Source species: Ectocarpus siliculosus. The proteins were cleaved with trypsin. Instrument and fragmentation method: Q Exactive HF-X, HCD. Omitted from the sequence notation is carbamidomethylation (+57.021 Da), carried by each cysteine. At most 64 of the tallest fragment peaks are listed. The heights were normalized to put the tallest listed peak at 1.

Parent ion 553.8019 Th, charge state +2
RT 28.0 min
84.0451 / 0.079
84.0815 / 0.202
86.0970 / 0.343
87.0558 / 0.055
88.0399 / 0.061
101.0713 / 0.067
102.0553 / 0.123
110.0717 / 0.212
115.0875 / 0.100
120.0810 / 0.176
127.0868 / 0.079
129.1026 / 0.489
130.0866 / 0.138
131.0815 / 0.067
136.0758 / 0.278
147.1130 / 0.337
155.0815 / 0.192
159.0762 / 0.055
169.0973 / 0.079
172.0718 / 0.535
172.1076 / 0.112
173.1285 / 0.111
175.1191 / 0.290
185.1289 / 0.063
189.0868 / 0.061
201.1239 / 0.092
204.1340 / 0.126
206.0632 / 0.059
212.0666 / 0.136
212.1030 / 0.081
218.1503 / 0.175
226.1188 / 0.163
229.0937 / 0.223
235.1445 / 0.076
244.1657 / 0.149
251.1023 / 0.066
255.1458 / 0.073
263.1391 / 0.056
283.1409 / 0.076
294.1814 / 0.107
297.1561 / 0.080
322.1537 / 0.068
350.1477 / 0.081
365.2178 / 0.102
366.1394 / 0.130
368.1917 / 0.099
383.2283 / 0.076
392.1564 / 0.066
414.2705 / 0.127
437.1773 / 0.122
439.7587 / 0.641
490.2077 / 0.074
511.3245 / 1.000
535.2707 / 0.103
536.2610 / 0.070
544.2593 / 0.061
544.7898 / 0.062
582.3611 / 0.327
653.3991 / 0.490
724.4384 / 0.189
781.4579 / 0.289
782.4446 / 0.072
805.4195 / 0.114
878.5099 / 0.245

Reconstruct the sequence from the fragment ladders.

The neutral mass calculated from the precursor m/z 553.8019 and charge 2+ is 1105.589 Da.

y series (read from the C-terminus; start 19.018, water plus a proton):
y1 147.1130: +128.0952 = K
y2 218.1503: +71.0373 = A
y4 414.2705: +196.1202 = a gap consistent with P + V
y5 511.3245: +97.0540 = P
y6 582.3611: +71.0366 = A
y7 653.3991: +71.0380 = A
y8 724.4384: +71.0393 = A
y9 781.4579: +57.0195 = G
y10 878.5099: +97.0520 = P
MH+ - last y ion: 228.09 = a gap consistent with M + P, or N + N

b ladder, starting at 1.007 for a proton, read from the N-terminus:
b2 172.0718: +171.0645 = a gap consistent with G + N
b3 229.0937: +57.0219 = G

What the steps support is [171.0645]GPGAAAP[196.1202]AK; they leave the rest open.

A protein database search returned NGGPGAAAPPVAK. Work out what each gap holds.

NG accounts for the 171.0645 gap (calc. 171.064).
PV accounts for the 196.1202 gap (calc. 196.121).
Its calculated mass is 1105.588 Da, and the precursor gives 1105.589.

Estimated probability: 99%
What each peak is: 147.1130 = y1, 218.1503 = y2, 414.2705 = y4, 511.3245 = y5, 582.3611 = y6, 653.3991 = y7, 724.4384 = y8, 781.4579 = y9, 878.5099 = y10, 439.7587 = y10++, 172.0718 = b2, 229.0937 = b3, 129.1026 = y1-H2O, 130.0866 = y1-NH3, 201.1239 = y2-NH3, 212.0666 = b3-NH3, 366.1394 = b5-NH3, 437.1773 = b6-NH3, 87.0558 = a1, 127.0868 = internal-GP-CO, 155.0815 = internal-GP, 169.0973 = internal-AP, 212.1030 = internal-GGP, 226.1188 = internal-PGA, 283.1409 = internal-GPGA, 294.1814 = internal-PPV, 297.1561 = internal-PGAA, 365.2178 = internal-APPV, 368.1917 = internal-PGAAA, 84.0815 = imm. K-NH3